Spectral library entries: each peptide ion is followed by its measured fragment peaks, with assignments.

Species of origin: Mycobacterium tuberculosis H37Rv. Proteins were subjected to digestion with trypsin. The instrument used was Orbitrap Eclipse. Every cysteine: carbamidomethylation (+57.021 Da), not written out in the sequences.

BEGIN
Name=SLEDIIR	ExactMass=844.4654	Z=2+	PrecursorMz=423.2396
n,mass/charge,abundance,Annotation
1,173.129,100,a2
2,645.357,77,y5
3,401.288,26,y3
4,516.315,25,y4
5,175.119,19,y1
6,201.124,11,b2
7,627.346,10,y5-H2O
8,271.177,7,y2-NH3
9,129.102,7,
10,431.262,7,
11,288.203,6,y2
12,577.371,6,
13,676.441,6,
14,273.135,6,
15,358.163,5,LED internal
16,169.134,5,
17,544.346,5,
18,147.113,5,
19,245.077,4,ED internal
20,261.156,4,
21,141.103,4,
22,120.081,4,
23,393.251,3,
24,128.107,3,
25,130.065,3,
26,215.139,3,LE-CO internal
27,387.251,3,
28,159.092,3,
29,130.086,3,
30,270.079,3,
31,246.182,3,
32,226.119,3,
33,332.198,2,
34,197.128,2,
35,158.093,2,y1-NH3
36,143.119,2,
37,110.071,2,
38,227.067,2,ED-H2O internal
39,284.196,2,
40,169.098,2,
41,758.438,2,y6
42,181.656,2,
43,136.076,2,
44,229.119,2,DI internal
45,239.082,2,
46,252.069,2,
47,199.180,2,
48,171.113,2,
49,256.108,2,
50,499.293,2,y4-NH3
51,405.209,2,
52,244.131,2,
53,156.113,1,
54,199.088,1,
55,201.143,1,
56,674.408,1,
57,187.107,1,
58,243.135,1,LE internal
59,255.150,1,
60,340.152,1,LED-H2O internal
61,384.263,1,y3-NH3
62,471.246,1,LEDI internal
63,506.327,1,
64,312.155,1,b3-H2O
END
Match probability: 99%

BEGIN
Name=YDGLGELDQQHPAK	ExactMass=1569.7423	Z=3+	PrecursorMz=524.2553
n,mass/charge,abundance,Annotation
1,136.076,100,imm. Y
2,235.119,49,
3,820.397,46,
4,185.056,43,
5,409.210,39,
6,802.435,39,
7,315.204,35,y3
8,823.408,29,y7
9,147.113,26,y1
10,175.119,24,
11,129.102,24,y1-H2O
12,693.368,22,
13,588.351,21,
14,936.491,20,y8
15,279.099,20,b2
16,759.462,20,
17,609.326,19,
18,262.140,18,
19,166.086,18,
20,251.103,17,a2
21,110.071,17,imm. H
22,696.358,17,
23,646.377,17,
24,717.391,16,
25,203.066,15,
26,508.278,15,
27,928.436,15,
28,233.093,15,
29,662.326,15,
30,617.295,15,
31,130.086,14,y1-NH3
32,708.381,14,y6
33,157.134,13,
34,375.181,13,
35,336.119,13,b3
36,847.444,13,
37,999.472,12,
38,260.198,12,
39,509.212,11,DQQH internal
40,143.118,11,
41,120.081,11,
42,306.158,11,HPA internal
43,605.229,11,
44,231.062,11,
45,201.124,10,y2-NH3
46,518.285,10,
47,468.750,10,y8²⁺
48,763.360,10,
49,1123.563,9,y10 13C
50,181.655,9,
51,370.655,9,
52,561.786,9,y10²⁺
53,174.055,9,
54,1122.556,9,y10
55,480.760,9,
56,452.265,9,y4
57,290.115,9,
58,568.775,9,
59,808.358,9,
60,119.049,8,
61,173.129,8,
62,159.076,8,
63,630.354,8,
64,538.240,8,
END
Match probability: 99%